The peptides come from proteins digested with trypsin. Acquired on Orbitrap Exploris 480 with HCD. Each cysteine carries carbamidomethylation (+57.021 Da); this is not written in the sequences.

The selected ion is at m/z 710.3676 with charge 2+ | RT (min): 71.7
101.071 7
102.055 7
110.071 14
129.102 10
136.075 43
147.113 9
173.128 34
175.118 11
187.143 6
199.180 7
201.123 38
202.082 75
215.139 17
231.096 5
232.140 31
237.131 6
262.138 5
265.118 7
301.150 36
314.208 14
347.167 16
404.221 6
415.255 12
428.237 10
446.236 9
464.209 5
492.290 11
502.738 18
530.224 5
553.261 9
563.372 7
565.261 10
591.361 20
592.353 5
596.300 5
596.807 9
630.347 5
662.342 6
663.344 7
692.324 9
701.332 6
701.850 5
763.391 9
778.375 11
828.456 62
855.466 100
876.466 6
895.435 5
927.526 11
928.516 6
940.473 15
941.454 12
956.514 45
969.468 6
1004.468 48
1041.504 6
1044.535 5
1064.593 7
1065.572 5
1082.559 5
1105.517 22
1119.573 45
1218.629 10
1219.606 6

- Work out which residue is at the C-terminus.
  It is arginine (R).

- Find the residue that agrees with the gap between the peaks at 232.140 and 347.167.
  The gap amounts to 115.027; the matching residue is asparagine (N) with deamidation at residue mass 115.027.

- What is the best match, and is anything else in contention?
  1. SNVYTPQAIVN[+0.9840]GR, 99%

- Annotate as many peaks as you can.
  101.07	imm Q
136.08	imm Y
175.12	y1
202.08	b2
232.14	y2
265.12	internal YT
301.15	b3
347.17	y3
428.24	y8 2+
446.24	y4
464.21	b4
565.26	b5
701.85	p-NH3 2+
855.47	y8
956.51	y9
1119.57	y10

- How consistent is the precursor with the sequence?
  Computed m/z 710.3650, giving +3.7 ppm error.

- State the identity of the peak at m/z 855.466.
  m/z: 855.466 | Ion: y8 | Description: the last 8 residues (PQAIVNGR), charge 1+

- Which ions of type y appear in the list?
  y1, y2, y3, y4, y8, y9 and y10.

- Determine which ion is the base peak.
  You are looking at y8 at m/z 855.466, which corresponds to the last 8 residues (PQAIVNGR), charge 1+.